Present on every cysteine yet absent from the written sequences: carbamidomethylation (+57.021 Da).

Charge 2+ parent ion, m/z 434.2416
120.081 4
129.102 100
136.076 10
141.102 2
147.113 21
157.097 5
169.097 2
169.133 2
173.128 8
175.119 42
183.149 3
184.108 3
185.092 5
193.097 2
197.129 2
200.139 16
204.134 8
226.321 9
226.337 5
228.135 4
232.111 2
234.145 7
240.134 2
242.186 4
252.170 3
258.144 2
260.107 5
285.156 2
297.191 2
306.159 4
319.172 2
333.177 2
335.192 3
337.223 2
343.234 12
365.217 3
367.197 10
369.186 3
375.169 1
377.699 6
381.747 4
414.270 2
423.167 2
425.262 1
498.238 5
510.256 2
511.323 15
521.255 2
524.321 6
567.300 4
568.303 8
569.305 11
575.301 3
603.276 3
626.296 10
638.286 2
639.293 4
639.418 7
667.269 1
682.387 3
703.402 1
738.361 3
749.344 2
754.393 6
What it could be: {"LKQMYGK": 0.99}
Calculated monoisotopic mass: 866.4684 Da
Precursor error: +0.3 ppm
Matched intensity: 42%
Neutral mass: 866.469 Da
Residues the ladder does not order: none
Annotated peaks:
120.081 4 unassigned
129.102 100 y1-H2O
136.076 10 imm Y
141.102 2 unassigned
147.113 21 y1
157.097 5 unassigned
169.097 2 unassigned
169.133 2 unassigned
173.128 8 unassigned
175.119 42 unassigned
183.149 3 unassigned
184.108 3 unassigned
185.092 5 unassigned
193.097 2 unassigned
197.129 2 unassigned
200.139 16 unassigned
204.134 8 y2
226.321 9 unassigned
226.337 5 unassigned
228.135 4 unassigned
232.111 2 unassigned
234.145 7 unassigned
240.134 2 unassigned
242.186 4 b2
252.170 3 unassigned
258.144 2 unassigned
260.107 5 unassigned
285.156 2 unassigned
297.191 2 unassigned
306.159 4 unassigned
319.172 2 unassigned
333.177 2 unassigned
335.192 3 unassigned
337.223 2 unassigned
343.234 12 unassigned
365.217 3 unassigned
367.197 10 y3
369.186 3 y6-NH3++
375.169 1 unassigned
377.699 6 y6++
381.747 4 unassigned
414.270 2 unassigned
423.167 2 unassigned
425.262 1 unassigned
498.238 5 y4
510.256 2 unassigned
511.323 15 unassigned
521.255 2 unassigned
524.321 6 unassigned
567.300 4 unassigned
568.303 8 unassigned
569.305 11 unassigned
575.301 3 unassigned
603.276 3 unassigned
626.296 10 y5
638.286 2 unassigned
639.293 4 unassigned
639.418 7 unassigned
667.269 1 unassigned
682.387 3 unassigned
703.402 1 unassigned
738.361 3 unassigned
749.344 2 unassigned
754.393 6 y6
Probably co-isolated: NLKPAPVK/2 at m/z 433.78, with b2 228.135, y3 343.234, y4 414.270, y5 511.323, b5 524.321, y6 639.418

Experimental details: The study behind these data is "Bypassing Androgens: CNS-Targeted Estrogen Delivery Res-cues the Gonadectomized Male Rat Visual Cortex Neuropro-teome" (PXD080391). The sample was prepared from Rattus norvegicus. Sample details: strain: Brown Norway; material: visual cortex; treatment: orchiectomy. Proteins were digested with trypsin. Source instrument: Orbitrap Exploris 480.